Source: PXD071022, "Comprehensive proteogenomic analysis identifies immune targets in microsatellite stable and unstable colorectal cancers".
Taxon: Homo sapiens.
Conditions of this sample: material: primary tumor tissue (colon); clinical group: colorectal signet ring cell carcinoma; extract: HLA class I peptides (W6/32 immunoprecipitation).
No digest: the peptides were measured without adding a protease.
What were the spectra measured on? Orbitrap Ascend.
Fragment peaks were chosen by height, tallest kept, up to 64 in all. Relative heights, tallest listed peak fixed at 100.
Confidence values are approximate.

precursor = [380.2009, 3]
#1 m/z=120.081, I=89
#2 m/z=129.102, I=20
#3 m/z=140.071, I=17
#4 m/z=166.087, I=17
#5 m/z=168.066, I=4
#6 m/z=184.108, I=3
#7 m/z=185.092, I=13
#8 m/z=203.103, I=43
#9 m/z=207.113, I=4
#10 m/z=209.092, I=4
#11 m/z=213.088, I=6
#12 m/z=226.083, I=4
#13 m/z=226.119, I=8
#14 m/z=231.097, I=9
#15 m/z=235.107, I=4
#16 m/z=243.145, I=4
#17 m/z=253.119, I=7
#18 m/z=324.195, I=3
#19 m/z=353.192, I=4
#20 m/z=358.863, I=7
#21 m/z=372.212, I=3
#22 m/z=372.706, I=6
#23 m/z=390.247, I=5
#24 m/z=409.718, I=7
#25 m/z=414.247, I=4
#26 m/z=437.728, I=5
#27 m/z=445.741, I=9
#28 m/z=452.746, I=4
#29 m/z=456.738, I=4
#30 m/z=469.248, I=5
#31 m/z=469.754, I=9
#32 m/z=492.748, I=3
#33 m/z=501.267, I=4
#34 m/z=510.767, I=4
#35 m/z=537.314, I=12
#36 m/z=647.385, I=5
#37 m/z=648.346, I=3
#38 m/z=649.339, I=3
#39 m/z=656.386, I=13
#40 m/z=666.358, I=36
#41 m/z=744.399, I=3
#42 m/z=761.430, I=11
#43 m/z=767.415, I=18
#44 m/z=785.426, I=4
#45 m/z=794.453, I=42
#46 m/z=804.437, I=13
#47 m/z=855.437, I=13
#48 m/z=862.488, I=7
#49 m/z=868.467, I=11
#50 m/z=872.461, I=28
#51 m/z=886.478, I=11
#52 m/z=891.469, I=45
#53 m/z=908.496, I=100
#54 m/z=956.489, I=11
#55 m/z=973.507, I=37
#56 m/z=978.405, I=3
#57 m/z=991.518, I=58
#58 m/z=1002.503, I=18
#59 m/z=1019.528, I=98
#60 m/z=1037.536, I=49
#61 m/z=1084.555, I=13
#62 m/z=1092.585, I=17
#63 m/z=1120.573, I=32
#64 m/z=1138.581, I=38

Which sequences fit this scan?
TENKERKSF
Certainty: 99%
Other possibilities: nothing close

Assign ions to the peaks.
166.087 (y1) | 253.119 (y2) | 537.314 (y4) | 666.358 (y5) | 794.453 (y6) | 908.496 (y7) | 1037.536 (y8) | 231.097 (b2) | 886.478 (b7) | 973.507 (b8) | 235.107 (y2-H2O) | 648.346 (y5-H2O) | 891.469 (y7-NH3) | 1019.528 (y8-H2O) | 213.088 (b2-H2O) | 868.467 (b7-H2O) | 956.489 (b8-NH3) | 203.103 (a2) | 1138.581 (prec) | 243.145 (int NK) | 414.247 (int KER) | 120.081 (immonium F)

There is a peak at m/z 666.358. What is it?
The peak at m/z 666.358 belongs to y5, i.e. the last 5 residues (ERKSF), charge 1+.

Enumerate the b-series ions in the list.
b2, b7 and b8.

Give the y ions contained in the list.
y1, y2, y4, y5, y6, y7 and y8.